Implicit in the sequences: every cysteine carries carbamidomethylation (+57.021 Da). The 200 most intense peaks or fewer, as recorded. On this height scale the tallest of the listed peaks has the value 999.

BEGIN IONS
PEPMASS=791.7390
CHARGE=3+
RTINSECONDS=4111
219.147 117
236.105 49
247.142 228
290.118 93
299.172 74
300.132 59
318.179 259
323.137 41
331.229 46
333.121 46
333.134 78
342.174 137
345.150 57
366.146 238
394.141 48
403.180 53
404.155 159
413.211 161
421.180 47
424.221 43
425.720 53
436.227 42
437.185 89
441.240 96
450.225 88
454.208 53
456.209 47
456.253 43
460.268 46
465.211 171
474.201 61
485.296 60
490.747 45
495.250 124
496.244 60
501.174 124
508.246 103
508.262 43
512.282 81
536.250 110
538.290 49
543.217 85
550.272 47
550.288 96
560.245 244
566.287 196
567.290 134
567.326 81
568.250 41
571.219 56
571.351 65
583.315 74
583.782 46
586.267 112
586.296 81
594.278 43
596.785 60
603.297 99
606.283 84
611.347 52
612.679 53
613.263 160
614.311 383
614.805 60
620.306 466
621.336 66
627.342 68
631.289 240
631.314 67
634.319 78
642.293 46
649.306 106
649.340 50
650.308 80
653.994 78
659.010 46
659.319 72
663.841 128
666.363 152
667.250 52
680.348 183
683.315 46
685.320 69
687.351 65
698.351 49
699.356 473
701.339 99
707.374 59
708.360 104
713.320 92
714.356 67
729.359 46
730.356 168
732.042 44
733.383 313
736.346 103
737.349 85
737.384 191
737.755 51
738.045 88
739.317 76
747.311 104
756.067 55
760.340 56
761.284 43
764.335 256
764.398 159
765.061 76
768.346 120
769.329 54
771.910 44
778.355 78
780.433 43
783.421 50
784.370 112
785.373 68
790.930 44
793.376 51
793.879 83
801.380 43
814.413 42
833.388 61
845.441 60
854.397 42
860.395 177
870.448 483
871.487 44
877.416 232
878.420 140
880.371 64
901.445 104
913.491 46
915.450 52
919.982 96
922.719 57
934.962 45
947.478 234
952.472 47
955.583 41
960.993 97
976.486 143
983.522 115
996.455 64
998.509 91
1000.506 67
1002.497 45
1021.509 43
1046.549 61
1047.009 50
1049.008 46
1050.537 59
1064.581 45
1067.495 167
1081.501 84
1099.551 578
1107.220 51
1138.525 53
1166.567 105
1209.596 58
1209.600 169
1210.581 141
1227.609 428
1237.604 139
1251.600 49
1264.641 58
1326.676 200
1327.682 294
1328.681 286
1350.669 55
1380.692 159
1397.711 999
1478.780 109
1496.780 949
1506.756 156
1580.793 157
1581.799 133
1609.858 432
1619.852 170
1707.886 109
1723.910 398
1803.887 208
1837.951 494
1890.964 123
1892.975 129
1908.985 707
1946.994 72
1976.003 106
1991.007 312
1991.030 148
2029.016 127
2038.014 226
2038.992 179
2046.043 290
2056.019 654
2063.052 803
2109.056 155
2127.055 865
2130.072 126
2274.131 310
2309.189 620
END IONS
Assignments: 331.23 is y3, 460.27 is y4, 620.31 is y5, 733.38 is y6, 870.45 is y7, 998.51 is y8, 1099.55 is y9, 1227.61 is y10, 614.31 is y10(2+), 1326.68 is y11, 663.84 is y11(2+), 1397.71 is y12, 699.36 is y12(2+), 1496.78 is y13, 1609.86 is y14, 1723.91 is y15, 1837.95 is y16, 1908.99 is y17, 2056.02 is y18, 2127.06 is y19, 2274.13 is y20, 247.14 is b2, 318.18 is b3, 465.21 is b4, 536.25 is b5, 764.34 is b7, 877.42 is b8, 976.49 is b9, 490.75 is y8-H2O(2+), 1209.60 is y10-H2O, 1210.58 is y10-NH3, 1380.69 is y12-NH3, 1478.78 is y13-H2O, 1890.96 is y17-H2O, 2038.01 is y18-H2O, 2038.99 is y18-NH3, 2063.05 is y19-CH4SO, 2109.06 is y19-H2O, 586.30 is b6-CH4SO, 747.31 is b7-NH3, 860.40 is b8-NH3, 983.52 is b10-CH4SO, 219.15 is a2, 290.12 is int(AM[+15.9949]A), 299.17 is int(AVQ), 333.12 is int(M[+15.9949]AN), 342.17 is int(NNL), 366.15 is int(FAM[+15.9949]), 404.16 is int(AM[+15.9949]AN), 413.21 is int(ANNL), 437.19 is int(FAM[+15.9949]A), 441.24 is int(NNLV), 474.20 is int(ICEA), 878.42 is b8 13C, 1327.68 is y11 13C, 1328.68 is y11 13C2
Ranking:
1. VFAM[+15.9949]ANNLVAVQTQHICEAIK | confident, 99%
Mods: oxidation on M4; Elemental formula: C103H169N29O31S2; Monoisotopic mass: 2372.1981 Da; Protein: Uncharacterized protein (LOC116042790, A0A8C9WZR1); Neutral mass: 2372.195 Da; Residues whose order the peaks leave open: A19-K21

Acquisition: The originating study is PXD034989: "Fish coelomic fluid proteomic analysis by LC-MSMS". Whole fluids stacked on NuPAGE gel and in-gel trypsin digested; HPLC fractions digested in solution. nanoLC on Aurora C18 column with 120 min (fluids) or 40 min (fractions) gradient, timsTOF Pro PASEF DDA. Cleavage enzyme: trypsin. Analysis was carried out on timsTOF Pro.